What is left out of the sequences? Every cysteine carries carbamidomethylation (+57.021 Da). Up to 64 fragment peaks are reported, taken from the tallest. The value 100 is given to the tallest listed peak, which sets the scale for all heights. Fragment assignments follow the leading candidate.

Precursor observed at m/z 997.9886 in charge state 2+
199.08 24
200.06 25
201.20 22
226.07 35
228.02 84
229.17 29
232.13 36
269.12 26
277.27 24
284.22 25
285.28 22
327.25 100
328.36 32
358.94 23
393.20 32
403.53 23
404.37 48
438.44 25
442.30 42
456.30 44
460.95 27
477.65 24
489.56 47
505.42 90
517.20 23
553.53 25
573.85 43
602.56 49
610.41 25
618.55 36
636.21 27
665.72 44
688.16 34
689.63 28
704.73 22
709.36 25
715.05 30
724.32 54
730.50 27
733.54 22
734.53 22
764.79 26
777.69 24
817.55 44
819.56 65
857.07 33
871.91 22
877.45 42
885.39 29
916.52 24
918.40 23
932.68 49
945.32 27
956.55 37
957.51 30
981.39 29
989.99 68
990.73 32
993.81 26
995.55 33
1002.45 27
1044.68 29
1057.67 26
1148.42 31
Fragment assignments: {"b3+": 327.25, "y5+": 505.42, "y8+": 819.56, "y9+": 932.68, "y4+": 404.37, "b4+": 456.30, "y6+": 618.55, "y2+": 232.13, "y10-NH3+": 1044.68, "b4-H2O+": 438.44, "b8-H2O+": 916.52}
Hits:
* NLVEYVDTELSNLTGDGR - 99%
Elemental formula: C84H135N23O33
Calculated monoisotopic mass: 1993.9593 Da
Intensity explained: 25%
Bond coverage: 8 of 17
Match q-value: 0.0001
Organism: Methylorubrum extorquens
Neutral mass: 1993.963 Da

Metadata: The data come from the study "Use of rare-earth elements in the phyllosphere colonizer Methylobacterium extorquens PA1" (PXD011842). Taxonomy: Methylorubrum extorquens PA1. The sample: strain: PA1; material: bacterial cells. enzyme=trypsin. Note that the data were acquired on Orbitrap Fusion with HCD fragmentation. Fragments were measured at unit resolution, so match them within 0.5 m/z.